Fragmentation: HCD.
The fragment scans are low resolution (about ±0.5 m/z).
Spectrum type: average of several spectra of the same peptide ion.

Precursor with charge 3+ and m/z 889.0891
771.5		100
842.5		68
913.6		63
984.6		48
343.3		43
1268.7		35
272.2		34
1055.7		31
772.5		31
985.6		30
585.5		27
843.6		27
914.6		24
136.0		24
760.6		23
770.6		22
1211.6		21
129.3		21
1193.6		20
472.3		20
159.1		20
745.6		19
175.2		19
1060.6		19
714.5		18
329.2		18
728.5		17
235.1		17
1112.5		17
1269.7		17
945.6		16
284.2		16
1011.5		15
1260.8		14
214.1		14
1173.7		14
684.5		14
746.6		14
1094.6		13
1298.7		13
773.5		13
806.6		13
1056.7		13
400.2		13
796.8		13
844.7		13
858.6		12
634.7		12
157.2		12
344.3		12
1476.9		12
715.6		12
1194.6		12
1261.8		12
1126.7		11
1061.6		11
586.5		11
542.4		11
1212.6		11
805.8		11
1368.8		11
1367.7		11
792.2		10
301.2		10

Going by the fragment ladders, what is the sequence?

The precursor sits at m/z 889.0891 with charge 3+, so the neutral mass is 2664.245 Da.

Stepping through the y ions from the C-terminus, beginning from water plus a proton (19.018):
y1 175.2: +156.2 = R
y2 272.2: +97.0 = P
y3 343.3: +71.1 = A
y4 472.3: +129.0 = E
y5 585.5: +113.2 = L/I
y6 714.5: +129.0 = E
y7 771.5: +57.0 = G
y8 842.5: +71.0 = A
y9 913.6: +71.1 = A
y10 984.6: +71.0 = A
y11 1055.7: +71.1 = A
y12 1126.7: +71.0 = A
y14 1298.7: +172.0 = a gap, perhaps A + T, or D + G
Delta (MH+ - last y): 1366.6 = a gap (residues unknown)

We read the b series from the N-terminus, starting from a proton (1.007):
b ion 235.1: +234.1 = a gap (residues unknown)
b ion 1011.5: +776.4 = a gap (residues unknown)
b ion 1112.5: +101.0 = T
b ion 1211.6: +99.1 = V
b ion 1268.7: +57.1 = G
b ion 1367.7: +99.0 = V

Partial sequence: [gap 234.1][gap 776.4]TVGV[gap 172.0]AAAAAGELEAPR. L stands for leucine or isoleucine, which have the same mass.

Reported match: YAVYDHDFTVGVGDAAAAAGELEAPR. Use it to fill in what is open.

YA accounts for the 234.1 gap (calc. 234.100).
VYDHDF accounts for the 776.4 gap (calc. 776.313).
GD accounts for the 172.0 gap (calc. 172.048).
Peptide mass: 2664.246 Da (calculated).

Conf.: confident, 99%
Fragment ions: 157.2 (y1-H2O), 175.2 (y1), 235.1 (b2), 272.2 (y2), 343.3 (y3), 472.3 (y4), 585.5 (y5), 586.5 (y5 isotope), 684.5 (b12^2+), 714.5 (y6), 770.6 (b14^2+), 771.5 (y7), 772.5 (y7 isotope), 842.5 (y8), 843.6 (y8 isotope), 913.6 (y9), 914.6 (y9 isotope), 984.6 (y10), 985.6 (y10 isotope), 1011.5 (b8), 1055.7 (y11), 1056.7 (y11 isotope), 1094.6 (b9-H2O), 1112.5 (b9), 1126.7 (y12), 1193.6 (b10-H2O), 1194.6 (b10-H2O isotope), 1211.6 (b10), 1212.6 (b10 isotope), 1268.7 (b11), 1269.7 (b11 isotope), 1298.7 (y14), 1367.7 (b12), 1368.8 (b12 isotope)